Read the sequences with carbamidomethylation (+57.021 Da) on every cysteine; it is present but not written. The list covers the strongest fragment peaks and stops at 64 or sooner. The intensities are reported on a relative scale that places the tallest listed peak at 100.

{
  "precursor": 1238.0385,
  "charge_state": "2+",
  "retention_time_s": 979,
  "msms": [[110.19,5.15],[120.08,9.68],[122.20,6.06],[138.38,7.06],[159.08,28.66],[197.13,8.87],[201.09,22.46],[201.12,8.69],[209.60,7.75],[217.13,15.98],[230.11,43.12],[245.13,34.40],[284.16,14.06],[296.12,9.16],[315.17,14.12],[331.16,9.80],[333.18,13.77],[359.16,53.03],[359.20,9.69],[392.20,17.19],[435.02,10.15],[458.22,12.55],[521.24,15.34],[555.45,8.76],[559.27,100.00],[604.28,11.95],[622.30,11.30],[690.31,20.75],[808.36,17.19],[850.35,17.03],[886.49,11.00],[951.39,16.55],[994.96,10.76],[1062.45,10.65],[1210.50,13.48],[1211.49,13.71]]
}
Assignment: TGAEVPFFETWMQTCMPEEGK
Estimated probability: 99%
Modifications: only the fixed ones | Chemical formula: C109H159N25O35S3 | Theoretical neutral mass: 2474.0593 Da | Precursor mass error: +1.3 ppm | Matched intensity: 73% | Bond coverage: 10 of 20 | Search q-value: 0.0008 | Order not shown by the fragments: T1-G2, P6-W11, M12-Q13, P17-E18, E19-K21
What each peak is: 120.08: F immonium | 159.08: b2 | 197.13: int(VP) | 201.09: int(AE) | 217.13: int(PF-CO) | 230.11: b3 | 245.13: int(PF) | 315.17: y3-H2O | 331.16: a4 | 333.18: y3 | 359.16: b4 | 392.20: int(PFF) | 458.22: b5 | 521.24: int(PFFE) | 559.27: y5 | 690.31: y6 | 850.35: y7 | 951.39: y8 | 1210.50: y10

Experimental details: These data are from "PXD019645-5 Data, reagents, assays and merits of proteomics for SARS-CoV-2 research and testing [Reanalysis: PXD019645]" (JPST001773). Proteins were digested with trypsin. Acquisition was done on Orbitrap Fusion Lumos.